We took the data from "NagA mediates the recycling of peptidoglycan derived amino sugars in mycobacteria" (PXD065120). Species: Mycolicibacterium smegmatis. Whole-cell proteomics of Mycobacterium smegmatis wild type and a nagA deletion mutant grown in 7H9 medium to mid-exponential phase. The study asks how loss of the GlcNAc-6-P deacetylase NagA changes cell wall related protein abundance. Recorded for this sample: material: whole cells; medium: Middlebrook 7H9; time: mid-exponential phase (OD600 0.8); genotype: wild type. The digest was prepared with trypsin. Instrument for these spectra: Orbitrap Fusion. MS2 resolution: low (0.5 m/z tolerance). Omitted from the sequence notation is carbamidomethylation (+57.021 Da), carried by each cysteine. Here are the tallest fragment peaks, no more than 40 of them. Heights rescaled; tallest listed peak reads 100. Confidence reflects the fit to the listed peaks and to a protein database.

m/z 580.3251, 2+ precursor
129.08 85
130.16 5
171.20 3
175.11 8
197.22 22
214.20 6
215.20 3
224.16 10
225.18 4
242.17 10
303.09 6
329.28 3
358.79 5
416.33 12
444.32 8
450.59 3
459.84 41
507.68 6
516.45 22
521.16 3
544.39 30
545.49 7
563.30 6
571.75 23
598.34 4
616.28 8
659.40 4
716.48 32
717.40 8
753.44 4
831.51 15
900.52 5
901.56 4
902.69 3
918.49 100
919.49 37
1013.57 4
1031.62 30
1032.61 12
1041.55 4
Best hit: KISDGDKLAGR 99%
Chemical formula: C48H86N16O17
Share of listed intensity explained: 69%
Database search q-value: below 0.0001
From protein: DNA-directed RNA polymerase subunit beta (rpoB, P60281)
Protein positions: 869-879
Taxon: Mycolicibacterium smegmatis
Measured neutral mass: 1158.636 Da
Residues the ladder does not order: A9-G10
Explained peaks:
mz,ion
918.49,y9
459.84,y9++
919.49,y9 isotope
716.48,y7
1031.62,y10
544.39,y5
516.45,y10++
831.51,y8
416.33,y4
1032.61,y10 isotope
242.17,b2
224.16,b2-H2O
444.32,b4
616.28,b6
175.11,y1
717.40,y7 isotope
545.49,y5 isotope
303.09,y3
358.79,y7++
1013.57,y10-H2O
659.40,y6
598.34,b6-H2O
329.28,b3